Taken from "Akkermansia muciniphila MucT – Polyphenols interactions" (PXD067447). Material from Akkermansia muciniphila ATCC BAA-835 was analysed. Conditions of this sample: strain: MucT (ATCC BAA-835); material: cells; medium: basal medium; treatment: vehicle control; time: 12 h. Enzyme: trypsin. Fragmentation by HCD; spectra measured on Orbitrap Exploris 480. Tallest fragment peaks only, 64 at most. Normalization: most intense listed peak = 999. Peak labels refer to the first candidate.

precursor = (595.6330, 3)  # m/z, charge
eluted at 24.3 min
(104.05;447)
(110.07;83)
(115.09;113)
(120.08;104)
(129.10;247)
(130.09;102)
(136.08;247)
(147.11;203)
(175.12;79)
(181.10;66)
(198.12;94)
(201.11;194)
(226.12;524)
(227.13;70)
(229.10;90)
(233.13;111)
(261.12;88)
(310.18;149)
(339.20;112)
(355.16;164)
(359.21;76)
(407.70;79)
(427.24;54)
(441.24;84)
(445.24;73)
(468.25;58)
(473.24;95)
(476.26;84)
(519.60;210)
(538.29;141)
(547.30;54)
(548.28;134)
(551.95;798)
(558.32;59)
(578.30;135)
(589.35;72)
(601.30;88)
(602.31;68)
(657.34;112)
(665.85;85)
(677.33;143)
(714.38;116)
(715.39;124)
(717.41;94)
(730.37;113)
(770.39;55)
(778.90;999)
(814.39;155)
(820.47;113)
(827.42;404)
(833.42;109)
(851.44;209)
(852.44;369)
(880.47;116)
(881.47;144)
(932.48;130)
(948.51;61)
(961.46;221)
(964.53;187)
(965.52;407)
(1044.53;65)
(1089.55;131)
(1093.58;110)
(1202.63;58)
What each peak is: imm. M at 104.05, imm. H at 110.07, imm. F at 120.08, y1 at 175.12, a2 at 201.11, b2 at 229.10, internal-PEQ at 355.16, y6++ at 407.70, internal-PEQL at 468.25, y12+++ at 519.60, y4 at 548.28, y13+++ at 551.95, y10-NH3++ at 657.34, y10++ at 665.85, y5 at 677.33, y11++ at 730.37, y12-NH3++ at 770.39, y12++ at 778.90, y6 at 814.39, y13++ at 827.42, y7 at 961.46, y8 at 1089.55, y9 at 1202.63
Ranked matches:
  MPPEQLKFHEELMR | almost certain
Modifications: none | Molecular formula: C79H125N21O22S2 | Theoretical neutral mass: 1783.8749 Da | Precursor mass error: +1.2 ppm | Intensity explained: 47% | Bond coverage: 11 of 13 | Protein: Thioredoxin domain (Amuc_1841, B2UN47) | Position in protein: 93-106 | Observed mass: 1783.877 Da | Order not shown by the fragments: E11-M13